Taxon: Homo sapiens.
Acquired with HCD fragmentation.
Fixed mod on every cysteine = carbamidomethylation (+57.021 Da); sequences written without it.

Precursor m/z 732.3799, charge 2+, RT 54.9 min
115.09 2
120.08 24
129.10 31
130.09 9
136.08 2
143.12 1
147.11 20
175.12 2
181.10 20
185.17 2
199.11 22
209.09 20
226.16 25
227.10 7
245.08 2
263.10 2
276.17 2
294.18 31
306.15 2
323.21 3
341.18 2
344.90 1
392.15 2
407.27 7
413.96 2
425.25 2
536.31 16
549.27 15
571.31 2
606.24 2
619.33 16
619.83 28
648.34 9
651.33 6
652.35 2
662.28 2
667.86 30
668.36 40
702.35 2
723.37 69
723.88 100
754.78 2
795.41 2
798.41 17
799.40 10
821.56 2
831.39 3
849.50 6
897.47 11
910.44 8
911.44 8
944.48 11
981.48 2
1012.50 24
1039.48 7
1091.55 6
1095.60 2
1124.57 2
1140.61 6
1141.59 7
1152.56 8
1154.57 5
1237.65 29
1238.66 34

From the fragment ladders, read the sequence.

The neutral mass of the precursor (m/z 732.3799, 2+) is 1462.745 Da.

In the y series, reading runs from the C-terminus and begins at water plus a proton (19.018):
y1 147.11: +128.09 = K
y2 294.18: +147.07 = F
y3 407.27: +113.09 = L/I
y4 536.31: +129.04 = E
y5 651.33: +115.02 = D
y6 798.41: +147.08 = F
y7 897.47: +99.06 = V
y8 1012.50: +115.03 = D
y9 1140.61: +128.11 = K
y10 1237.65: +97.04 = P
Delta mass, final y ion to intact peptide (MH+): 226.10 = a gap (could be E + P, in either order)

Result: {226.10}PKDVFDELFK, incomplete where a mass is shown. Leu and Ile weigh the same, so both are written L.

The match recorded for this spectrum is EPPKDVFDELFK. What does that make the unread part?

226.10 = EP (calculated 226.095)
Calculated mass 1462.734 Da; observed 1462.745 Da.

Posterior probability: 99%
What each peak is: 147.11 = y1 +K | 294.18 = y2 +F | 407.27 = y3 +L | 536.31 = y4 +E | 651.33 = y5 +D | 798.41 = y6 +F | 897.47 = y7 +V | 1012.50 = y8 +D | 1140.61 = y9 +K | 1237.65 = y10 +P | 619.33 = y10++ | 667.86 = y11++ +P | 227.10 = b2 +EP | 129.10 = y1-H2O | 130.09 = y1-NH3 | 276.17 = y2-H2O | 209.09 = b2-H2O | 306.15 = b3-H2O | 549.27 = b5-H2O | 648.34 = b6-H2O | 795.41 = b7-H2O | 910.44 = b8-H2O | 1039.48 = b9-H2O | 1152.56 = b10-H2O | 199.11 = a2 | 723.37 = prec-H2O++ | 226.16 = internal-PK | 245.08 = internal-DE | 263.10 = internal-FD | 323.21 = internal-PPK | 341.18 = internal-PKD | 392.15 = internal-FDE | 702.35 = internal-PKDVFD | 120.08 = immonium F | 668.36 = y11++ isotope | 723.88 = prec-H2O++ isotope | 911.44 = b8-H2O isotope | 1238.66 = y10 isotope